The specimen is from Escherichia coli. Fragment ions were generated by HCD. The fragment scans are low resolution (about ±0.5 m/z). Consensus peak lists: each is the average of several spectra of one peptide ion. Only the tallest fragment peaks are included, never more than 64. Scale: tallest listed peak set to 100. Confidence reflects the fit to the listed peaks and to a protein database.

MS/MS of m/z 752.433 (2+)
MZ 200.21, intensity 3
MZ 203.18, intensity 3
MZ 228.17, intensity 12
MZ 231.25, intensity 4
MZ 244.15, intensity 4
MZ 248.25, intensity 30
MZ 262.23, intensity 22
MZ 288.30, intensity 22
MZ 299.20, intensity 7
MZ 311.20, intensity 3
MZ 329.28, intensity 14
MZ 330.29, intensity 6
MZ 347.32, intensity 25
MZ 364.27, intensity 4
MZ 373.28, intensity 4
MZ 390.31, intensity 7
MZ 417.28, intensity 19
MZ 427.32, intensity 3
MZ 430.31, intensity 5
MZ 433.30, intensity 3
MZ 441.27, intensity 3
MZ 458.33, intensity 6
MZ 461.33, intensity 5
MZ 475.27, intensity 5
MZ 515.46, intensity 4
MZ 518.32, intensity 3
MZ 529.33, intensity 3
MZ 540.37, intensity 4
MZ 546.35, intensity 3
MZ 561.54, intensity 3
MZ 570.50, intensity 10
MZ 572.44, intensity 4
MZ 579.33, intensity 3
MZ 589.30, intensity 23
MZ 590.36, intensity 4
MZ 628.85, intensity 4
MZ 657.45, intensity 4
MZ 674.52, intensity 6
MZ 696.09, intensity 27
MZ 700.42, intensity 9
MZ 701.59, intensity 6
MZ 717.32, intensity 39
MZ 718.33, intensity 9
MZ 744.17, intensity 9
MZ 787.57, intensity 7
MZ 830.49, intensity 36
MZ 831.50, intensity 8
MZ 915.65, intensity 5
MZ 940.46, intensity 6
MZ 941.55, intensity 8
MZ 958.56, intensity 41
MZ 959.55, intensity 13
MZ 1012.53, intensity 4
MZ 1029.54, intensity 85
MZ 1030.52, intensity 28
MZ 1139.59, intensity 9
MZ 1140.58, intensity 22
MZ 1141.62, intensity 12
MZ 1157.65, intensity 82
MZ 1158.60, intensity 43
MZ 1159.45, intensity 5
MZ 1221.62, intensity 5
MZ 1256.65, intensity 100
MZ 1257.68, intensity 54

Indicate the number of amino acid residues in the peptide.
Its length is 13 residues.

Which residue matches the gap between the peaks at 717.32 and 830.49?
The step is 113.17; leucine or isoleucine (L/I) has residue mass 113.08 and matches it.

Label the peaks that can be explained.
288.30 -> y2, 417.28 -> y3, 589.30 -> y5, 717.32 -> y6, 830.49 -> y7, 958.56 -> y8, 1029.54 -> y9, 1157.65 -> y10, 579.33 -> y10²⁺, 1256.65 -> y11, 628.85 -> y11²⁺, 248.25 -> b2, 347.32 -> b3, 475.27 -> b4, 546.35 -> b5, 674.52 -> b6, 787.57 -> b7, 915.65 -> b8, 700.42 -> y6-NH3, 940.46 -> y8-H2O, 941.55 -> y8-NH3, 1012.53 -> y9-NH3, 1139.59 -> y10-H2O, 1140.58 -> y10-NH3, 570.50 -> y10-H2O²⁺, 231.25 -> b2-NH3, 329.28 -> b3-H2O, 458.33 -> b4-NH3, 529.33 -> b5-NH3, 657.45 -> b6-NH3, 518.32 -> a5, 590.36 -> y5 iso1, 718.33 -> y6 iso1, 831.50 -> y7 iso1, 959.55 -> y8 iso1, 1030.52 -> y9 iso1, 1141.62 -> y10-NH3 iso1, 1158.60 -> y10 iso1, 1257.68 -> y11 iso1

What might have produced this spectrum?
L[Label:13C(6)]KVQAQIQGDEIR (0.99)

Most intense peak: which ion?
The peak at m/z 1256.65 belongs to y11, i.e. the last 11 residues (VQAQIQGDEIR), charge 1+.

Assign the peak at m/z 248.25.
m/z 248.25, ion b2, the first 2 residues (LK), charge 1+.

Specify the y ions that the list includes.
y2, y3, y5, y6, y7, y8, y9, y10 and y11.

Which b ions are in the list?
b2, b3, b4, b5, b6, b7 and b8.